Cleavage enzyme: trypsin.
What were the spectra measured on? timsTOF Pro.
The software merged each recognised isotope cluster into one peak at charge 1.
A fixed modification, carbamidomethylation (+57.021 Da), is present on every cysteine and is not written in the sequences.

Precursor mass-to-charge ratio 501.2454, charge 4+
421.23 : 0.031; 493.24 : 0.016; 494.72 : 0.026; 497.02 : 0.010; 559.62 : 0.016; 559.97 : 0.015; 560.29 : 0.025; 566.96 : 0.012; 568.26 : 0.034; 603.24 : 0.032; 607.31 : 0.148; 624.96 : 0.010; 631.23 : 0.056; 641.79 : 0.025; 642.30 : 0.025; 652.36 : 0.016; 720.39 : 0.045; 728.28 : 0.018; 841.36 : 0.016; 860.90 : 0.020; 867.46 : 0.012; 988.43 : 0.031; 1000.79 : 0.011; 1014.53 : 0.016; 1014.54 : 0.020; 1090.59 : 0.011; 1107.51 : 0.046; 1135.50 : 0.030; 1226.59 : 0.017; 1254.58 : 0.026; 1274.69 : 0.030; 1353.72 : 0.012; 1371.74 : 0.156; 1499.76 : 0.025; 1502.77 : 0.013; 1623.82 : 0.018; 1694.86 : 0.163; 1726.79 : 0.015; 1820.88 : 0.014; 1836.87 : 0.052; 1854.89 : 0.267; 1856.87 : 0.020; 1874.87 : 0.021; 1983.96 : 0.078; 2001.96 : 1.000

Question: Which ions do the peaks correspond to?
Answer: 421.23 y3+ +HHK | 607.31 y4+ +W | 720.39 y5+ +I | 867.46 y6+ +F | 1014.53 y7+ +F | 1274.69 y9+ +FL | 1371.74 y10+ +P | 1623.82 y12+ +DH | 1694.86 y13+ +A | 1854.89 y14+ +C | 631.23 b5+ | 728.28 b6+ +P | 988.43 b8+ +FL | 494.72 b8++ | 1135.50 b9+ +F | 568.26 b9++ | 641.79 b10++ +F | 1836.87 y14-H2O+ | 603.24 a5+ | 1107.51 a9+ | 2001.96 precursor+

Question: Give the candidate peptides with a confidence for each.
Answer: FCADHPFLFFIWHHK (99%)

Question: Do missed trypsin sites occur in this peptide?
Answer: Missed cleavages: none.

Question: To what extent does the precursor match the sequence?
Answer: From the calculated m/z, 501.2450, an error of +0.8 ppm follows.

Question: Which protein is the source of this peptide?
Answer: Serpin B8 (Serpinb8, O08800), residues 347 to 361.